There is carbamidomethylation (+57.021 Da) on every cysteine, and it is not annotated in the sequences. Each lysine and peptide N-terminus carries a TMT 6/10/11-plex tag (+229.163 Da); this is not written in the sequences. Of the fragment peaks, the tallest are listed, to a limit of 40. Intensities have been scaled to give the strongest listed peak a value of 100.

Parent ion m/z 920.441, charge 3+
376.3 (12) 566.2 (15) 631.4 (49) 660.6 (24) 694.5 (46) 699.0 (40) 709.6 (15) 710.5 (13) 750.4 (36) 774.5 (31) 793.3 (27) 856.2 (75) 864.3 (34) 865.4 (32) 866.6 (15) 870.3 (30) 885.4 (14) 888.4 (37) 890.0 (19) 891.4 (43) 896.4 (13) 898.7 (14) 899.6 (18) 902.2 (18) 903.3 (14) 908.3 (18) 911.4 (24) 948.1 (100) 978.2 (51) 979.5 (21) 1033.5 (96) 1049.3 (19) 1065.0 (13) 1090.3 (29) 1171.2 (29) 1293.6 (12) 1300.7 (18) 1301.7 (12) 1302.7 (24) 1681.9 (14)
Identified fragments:
y4	566.2
y5 +Q	694.5
y6 +V	793.3
y8 +GQ	978.2
y9 +A	1049.3
y18^2+	1065.0
b4	631.4
b11^2+	709.6
b12^2+ +E	774.5
b13^2+ +Y	856.2
b14^2+ +A	891.4
b17^2+ +GQV	1033.5
b19^2+ +QF	1171.2
b21^2+ +DE	1293.6
b7-NH3	896.4
a7	885.4
b15-H2O^2+ or b15-NH3^2+	911.4
Plausible peptides:
#1 VSSQPGQQDYVEYAGQVQFDER (high)
Modified residues: only the fixed ones | Calculated monoisotopic mass: 2758.3037 Da | Intensity explained: 49% | Bonds covered: 10 of 21 | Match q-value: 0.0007 | Neutral mass: 2758.301 Da | Stretches of unproven order: V1-Q4, P5-V11, G15-Q16, D20-E21

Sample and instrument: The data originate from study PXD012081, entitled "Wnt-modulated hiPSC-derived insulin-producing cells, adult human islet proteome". Taxon: Homo sapiens. Sample conditions: run type: fraction series; material: hiPSC-derived pancreatic endocrine cells and adult pancreatic islets (mixed in TMT pool); extract: basic pH reversed-phase peptide fraction. Proteolysis: trypsin. MS/MS on Orbitrap Fusion, fragmentation by CID. Fragments were measured at unit resolution, so match them within 0.5 m/z.